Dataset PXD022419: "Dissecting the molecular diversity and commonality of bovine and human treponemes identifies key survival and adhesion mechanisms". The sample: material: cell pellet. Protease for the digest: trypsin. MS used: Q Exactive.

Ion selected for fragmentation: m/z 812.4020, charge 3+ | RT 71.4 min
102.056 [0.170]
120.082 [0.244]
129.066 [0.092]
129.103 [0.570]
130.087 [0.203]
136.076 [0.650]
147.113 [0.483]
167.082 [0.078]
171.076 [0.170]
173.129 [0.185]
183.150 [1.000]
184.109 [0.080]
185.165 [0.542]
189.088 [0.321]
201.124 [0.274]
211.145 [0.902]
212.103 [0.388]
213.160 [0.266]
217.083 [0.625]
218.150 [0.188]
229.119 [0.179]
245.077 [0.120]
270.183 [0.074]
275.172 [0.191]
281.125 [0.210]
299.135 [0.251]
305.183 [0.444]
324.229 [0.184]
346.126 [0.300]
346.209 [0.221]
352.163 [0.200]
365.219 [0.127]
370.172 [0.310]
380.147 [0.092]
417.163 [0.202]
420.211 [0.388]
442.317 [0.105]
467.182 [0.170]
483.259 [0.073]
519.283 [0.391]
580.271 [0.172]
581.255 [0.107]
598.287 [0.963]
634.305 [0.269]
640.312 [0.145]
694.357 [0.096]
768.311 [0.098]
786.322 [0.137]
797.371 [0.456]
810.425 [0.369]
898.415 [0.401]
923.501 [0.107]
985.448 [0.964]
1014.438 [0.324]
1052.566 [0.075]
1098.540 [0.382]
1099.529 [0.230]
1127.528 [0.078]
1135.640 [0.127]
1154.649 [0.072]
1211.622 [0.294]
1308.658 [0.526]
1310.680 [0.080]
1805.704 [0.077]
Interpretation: TDEAPNSAIDIPLLSTYDVDSAK
Certainty: 0.99
Modified residues: none; Backbone bonds with an ion: 17 of 22; Stretches of unproven order: T1-D2, P5-A8, I9-D10
Peak labels: 147.113 is y(1), 218.150 is y(2), 305.183 is y(3), 420.211 is y(4), 519.283 is y(5), 634.305 is y(6), 797.371 is y(7), 898.415 is y(8), 985.448 is y(9), 1098.540 is y(10), 1211.622 is y(11), 1308.658 is y(12), 217.083 is b(2), 346.126 is b(3), 417.163 is b(4), 786.322 is b(8), 1014.438 is b(10), 1127.528 is b(11), 129.103 is y(1)-H2O, 130.087 is y(1)-NH3, 201.124 is y(2)-NH3, 768.311 is b(8)-H2O, 189.088 is a(2), 1099.529 is a(11), 183.150 is int(IP-CO), 184.109 is int(PN-CO), 211.145 is int(IP), 212.103 is int(PN), 229.119 is int(ID), 245.077 is int(DE), 281.125 is int(PNS-H2O), 299.135 is int(PNS), 324.229 is int(IPL), 370.172 is int(APNS), 380.147 is int(TYD), 467.182 is int(STYD), 483.259 is int(PNSAI), 598.287 is int(PNSAID), 102.056 is Imm-E, 136.076 is Imm-Y
Likely co-fragmented peptide: IVGDLKPSEITVEELGLYMAGAK, 3+, precursor 811.77. Ions: 213.160 is b(2), 270.183 is b(3), 275.172 is y(3), 346.209 is y(4), 640.312 is y(6), 810.425 is y(8), 923.501 is y(9)